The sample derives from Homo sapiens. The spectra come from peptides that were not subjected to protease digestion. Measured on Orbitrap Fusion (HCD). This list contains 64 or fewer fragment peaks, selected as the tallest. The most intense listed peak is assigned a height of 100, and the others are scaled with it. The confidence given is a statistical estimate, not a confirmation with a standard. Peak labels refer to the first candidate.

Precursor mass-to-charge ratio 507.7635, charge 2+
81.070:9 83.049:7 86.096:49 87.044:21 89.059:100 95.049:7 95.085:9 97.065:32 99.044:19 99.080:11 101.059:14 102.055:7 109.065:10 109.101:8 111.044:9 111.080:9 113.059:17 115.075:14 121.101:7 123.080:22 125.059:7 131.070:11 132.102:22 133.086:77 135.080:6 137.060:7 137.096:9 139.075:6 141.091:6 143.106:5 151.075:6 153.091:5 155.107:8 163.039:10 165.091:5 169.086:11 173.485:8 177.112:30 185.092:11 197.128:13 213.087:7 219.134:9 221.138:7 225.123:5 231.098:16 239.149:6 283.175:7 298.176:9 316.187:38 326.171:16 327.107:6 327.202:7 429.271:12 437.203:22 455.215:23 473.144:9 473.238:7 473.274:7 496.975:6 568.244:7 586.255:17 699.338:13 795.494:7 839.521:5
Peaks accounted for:
y1 +I	132.102
y2 +S	219.134
y3 +P	316.187
y4 +L	429.271
b2 +[-17.0265]-QL	225.123
b3 +T	326.171
b4 +E	455.215
b5 +M	586.255
b6 +L	699.338
b4-H2O	437.203
b5-H2O	568.244
a2	197.128
a3	298.176
Imm-L/I	86.096
Imm-E	102.055
Match: [-17.0265]-QLTEMLPSI
Conf.: 99%
Molecular formula: C45H75N9O15S
Share of listed intensity explained: 29%
Backbone bonds with an ion: 7 of 8
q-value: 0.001
Protein's organism: Homo sapiens
Measured neutral mass: 1013.512 Da